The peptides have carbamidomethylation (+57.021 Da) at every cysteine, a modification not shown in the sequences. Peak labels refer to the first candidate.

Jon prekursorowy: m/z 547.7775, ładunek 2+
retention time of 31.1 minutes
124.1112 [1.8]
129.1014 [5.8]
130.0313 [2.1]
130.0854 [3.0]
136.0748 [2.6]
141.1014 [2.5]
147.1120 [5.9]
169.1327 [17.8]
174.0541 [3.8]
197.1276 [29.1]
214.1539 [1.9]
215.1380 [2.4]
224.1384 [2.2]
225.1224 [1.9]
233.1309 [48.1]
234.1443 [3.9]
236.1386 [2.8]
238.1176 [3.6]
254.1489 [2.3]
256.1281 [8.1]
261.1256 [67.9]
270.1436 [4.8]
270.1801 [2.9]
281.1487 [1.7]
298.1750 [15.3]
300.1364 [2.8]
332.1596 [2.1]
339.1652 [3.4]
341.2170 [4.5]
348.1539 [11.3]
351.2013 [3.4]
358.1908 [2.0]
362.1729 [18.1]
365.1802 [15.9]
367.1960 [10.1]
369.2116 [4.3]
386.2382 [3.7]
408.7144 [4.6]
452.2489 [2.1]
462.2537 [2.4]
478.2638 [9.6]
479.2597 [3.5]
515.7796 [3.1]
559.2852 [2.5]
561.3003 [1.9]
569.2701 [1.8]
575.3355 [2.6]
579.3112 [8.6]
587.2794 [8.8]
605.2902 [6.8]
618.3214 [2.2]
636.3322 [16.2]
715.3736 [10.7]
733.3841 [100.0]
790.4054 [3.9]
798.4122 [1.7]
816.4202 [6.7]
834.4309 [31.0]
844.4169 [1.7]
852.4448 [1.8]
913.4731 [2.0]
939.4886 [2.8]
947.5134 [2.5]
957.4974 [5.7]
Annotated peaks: y1-H2O = 129.1014, y1-NH3 = 130.0854, y1 = 147.1120, b2-CH4SO = 197.1276, internal-LT = 215.1380, a2 = 233.1309, internal-TPG-H2O = 238.1176, internal-TPG = 256.1281, b2 = 261.1256, b3-CH4SO = 298.1750, internal-LW(diox) = 332.1596, y2-NH3 = 348.1539, y6-H2O^2 = 358.1908, b3 = 362.1729, y2 = 365.1802, y6^2 = 367.1960, internal-LTPG = 369.2116, y7-H2O^2 = 408.7144, b5-CH4SO = 452.2489, y3 = 478.2638, prec-CH4SO^2 = 515.7796, y4-H2O = 561.3003, y4 = 579.3112, internal-PGTLW(diox) = 587.2794, y5-H2O = 618.3214, y5 = 636.3322, y6-H2O = 715.3736, y6 = 733.3841, y7-H2O = 816.4202, y7 = 834.4309, y8 = 947.5134
Suggested sequence: M(ox)LTPGTLW(diox)K (probable, 90%)
Modified residues: oxidation on M1 and dioxidation on W8
Formula: C49H79N11O15S
Calculated monoisotopic mass: 1093.5478 Da
Precursor error: -6.7 ppm
Bond coverage: 8 of 8
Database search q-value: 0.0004
Protein match: Xaa-Pro aminopeptidase (Fjoh_0688, A5FM47)
Organism: Flavobacterium johnsoniae
Observed mass: 1093.540 Da

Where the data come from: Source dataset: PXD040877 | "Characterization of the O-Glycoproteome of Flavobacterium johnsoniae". Sample source (organism): Flavobacterium johnsoniae UW101. Sample conditions: strain: UW101; material: soluble fraction; extract: SDS-PAGE gel bands, trypsin digest. Protease for the digest: trypsin. For these measurements the instrument was Orbitrap Fusion Lumos.